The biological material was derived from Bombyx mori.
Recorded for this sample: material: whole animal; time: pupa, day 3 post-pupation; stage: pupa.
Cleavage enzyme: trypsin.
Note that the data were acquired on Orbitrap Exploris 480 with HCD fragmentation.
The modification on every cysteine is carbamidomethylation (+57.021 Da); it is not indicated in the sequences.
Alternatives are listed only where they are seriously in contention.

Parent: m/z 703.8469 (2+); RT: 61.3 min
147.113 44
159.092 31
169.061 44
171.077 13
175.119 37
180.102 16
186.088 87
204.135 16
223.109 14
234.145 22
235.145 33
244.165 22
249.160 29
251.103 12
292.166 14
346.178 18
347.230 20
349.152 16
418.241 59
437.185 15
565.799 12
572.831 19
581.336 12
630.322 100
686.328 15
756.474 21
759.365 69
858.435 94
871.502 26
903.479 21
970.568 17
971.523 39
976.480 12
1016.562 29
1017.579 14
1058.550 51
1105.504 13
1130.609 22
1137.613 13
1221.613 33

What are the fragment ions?
175.12 [y1] | 418.24 [y4] | 630.32 [y6] | 759.37 [y7] | 858.44 [y8] | 971.52 [y9] | 1058.55 [y10] | 1221.61 [y11] | 186.09 [b2] | 349.15 [b3] | 169.06 [b2-NH3] | 223.11 [int(YS-CO)] | 251.10 [int(YS)]

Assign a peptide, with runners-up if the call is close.
GQYSLVEPDGSVR (confidence 99%)